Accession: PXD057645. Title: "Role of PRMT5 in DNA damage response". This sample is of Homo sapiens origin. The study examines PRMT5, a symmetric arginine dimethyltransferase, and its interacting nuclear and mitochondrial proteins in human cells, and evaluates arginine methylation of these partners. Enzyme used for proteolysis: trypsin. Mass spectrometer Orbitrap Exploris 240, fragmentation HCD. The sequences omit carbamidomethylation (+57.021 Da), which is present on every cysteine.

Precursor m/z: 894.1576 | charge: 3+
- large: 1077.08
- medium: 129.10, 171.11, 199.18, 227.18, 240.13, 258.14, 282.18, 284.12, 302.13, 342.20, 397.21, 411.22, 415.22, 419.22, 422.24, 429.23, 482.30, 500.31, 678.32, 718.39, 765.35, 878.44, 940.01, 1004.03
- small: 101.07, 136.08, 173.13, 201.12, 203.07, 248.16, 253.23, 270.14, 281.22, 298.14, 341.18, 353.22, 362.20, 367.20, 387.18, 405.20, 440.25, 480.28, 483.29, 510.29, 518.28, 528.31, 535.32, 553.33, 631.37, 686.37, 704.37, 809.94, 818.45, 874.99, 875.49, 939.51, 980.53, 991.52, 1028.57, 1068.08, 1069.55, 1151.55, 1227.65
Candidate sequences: {"LLDSVPPTAISHFKQSAEKLIEEK": "fairly confident"}
Calculated monoisotopic mass: 2679.4483 Da
Precursor mass error: +1.0 ppm
Bond coverage: 9 of 23
Protein match: Nucleolar RNA helicase 2 (DDX21, Q9NR30)
Observed mass: 2679.451 Da
Residues the ladder does not order: P7-S16, A17-K19, E22-K24
Peak annotations: 101.07 immonium Q | 129.10 y1-H2O | 173.13 int. IS-CO | 199.18 a2 | 201.12 int. IS | 203.07 int. DS | 227.18 b2 | 258.14 y2-H2O | 270.14 int. PTA | 284.12 int. DSV-H2O | 302.13 int. DSV | 342.20 b3 | 367.20 int. PPTA | 387.18 y3-H2O | 405.20 y3 | 411.22 b4-H2O | 415.22 int. LDSV | 429.23 b4 | 480.28 y8^2+ | 500.31 a5 | 510.29 b5-H2O | 518.28 y4 | 528.31 b5 | 631.37 y5 | 1028.57 y18^2+ | 1068.08 y19-H2O^2+ | 1077.08 y19^2+ | 1227.65 y22^2+